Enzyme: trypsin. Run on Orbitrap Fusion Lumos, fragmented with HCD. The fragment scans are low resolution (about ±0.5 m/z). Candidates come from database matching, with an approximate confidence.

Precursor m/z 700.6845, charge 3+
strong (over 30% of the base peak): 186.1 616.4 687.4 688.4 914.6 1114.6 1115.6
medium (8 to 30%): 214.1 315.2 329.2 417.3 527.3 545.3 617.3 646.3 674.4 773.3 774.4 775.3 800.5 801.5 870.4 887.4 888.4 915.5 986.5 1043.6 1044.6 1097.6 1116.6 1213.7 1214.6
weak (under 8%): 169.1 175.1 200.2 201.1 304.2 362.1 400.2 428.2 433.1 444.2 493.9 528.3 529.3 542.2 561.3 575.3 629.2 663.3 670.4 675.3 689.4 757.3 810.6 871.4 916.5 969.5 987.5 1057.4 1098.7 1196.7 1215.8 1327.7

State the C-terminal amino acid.
Arginine, written R.

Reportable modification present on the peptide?
None.

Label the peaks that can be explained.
{"175.1": "y1+", "186.1": "a2+", "214.1": "b2+", "304.2": "y2+", "329.2": "b3+", "400.2": "y3-NH3+", "417.3": "y3+", "493.9": "b9++", "527.3": "y4-H2O+", "529.3": "b10++", "545.3": "y4+", "575.3": "b5+", "616.4": "y5+", "617.3": "y5+ 13C", "629.2": "b6-NH3+", "646.3": "b6+", "670.4": "y6-NH3+", "687.4": "y6+", "688.4": "y6+ 13C", "757.3": "b7-NH3+", "774.4": "b7+", "775.3": "b7+ 13C", "800.5": "y7+", "801.5": "y7+ 13C", "870.4": "b8-NH3+", "871.4": "b8-NH3+ 13C", "887.4": "b8+", "888.4": "b8+ 13C", "914.6": "y8+", "915.5": "y8+ 13C", "969.5": "b9-NH3+", "986.5": "b9+", "987.5": "b9+ 13C", "1043.6": "y9+", "1044.6": "y9+ 13C", "1057.4": "b10+", "1097.6": "y10-NH3+", "1098.7": "y10-NH3+ 13C", "1114.6": "y10+", "1115.6": "y10+ 13C", "1196.7": "y11-NH3+", "1213.7": "y11+", "1214.6": "y11+ 13C"}

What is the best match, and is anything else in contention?
NVDMDAQLVAENIAAQLER
Match probability: 0.99